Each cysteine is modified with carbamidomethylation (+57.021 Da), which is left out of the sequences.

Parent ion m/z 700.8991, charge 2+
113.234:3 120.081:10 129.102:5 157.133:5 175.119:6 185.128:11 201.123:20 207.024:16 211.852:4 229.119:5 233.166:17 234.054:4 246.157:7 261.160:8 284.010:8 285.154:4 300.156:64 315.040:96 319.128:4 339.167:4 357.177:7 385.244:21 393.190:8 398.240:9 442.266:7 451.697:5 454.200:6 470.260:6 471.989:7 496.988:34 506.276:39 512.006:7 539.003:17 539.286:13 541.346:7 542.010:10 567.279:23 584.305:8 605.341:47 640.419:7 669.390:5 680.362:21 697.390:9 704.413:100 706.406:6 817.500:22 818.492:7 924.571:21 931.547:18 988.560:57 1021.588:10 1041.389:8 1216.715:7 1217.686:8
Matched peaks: 157.133: a2 | 175.119: y1 | 185.128: b2 | 201.123: int(DI-CO) | 229.119: int(DI) | 246.157: y2 | 285.154: int(IGN) | 300.156: b3 | 357.177: int(ADIG) | 393.190: y3 | 398.240: int(IGNI) | 442.266: a5 | 470.260: b5 | 506.276: y4 | 541.346: y5-CH4SO | 567.279: b6-NH3 | 584.305: b6 | 605.341: y5 | 640.419: y6-CH4SO | 669.390: a7 | 680.362: b7-NH3 | 697.390: b7 | 704.413: y6 | 817.500: y7 | 931.547: y8 | 988.560: y9
Sequences that fit:
  IADIGNIVVLM[Oxidation]AR (confident)
Modified residues: oxidation on M11
Molecular formula: C61H109N17O18S
Backbone bonds with an ion: 11 of 12
Precursor neutral mass: 1399.784 Da
Order not fixed by the main ion series: I1-A2

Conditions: The sample was taken from Homo sapiens. Dissociation method: HCD.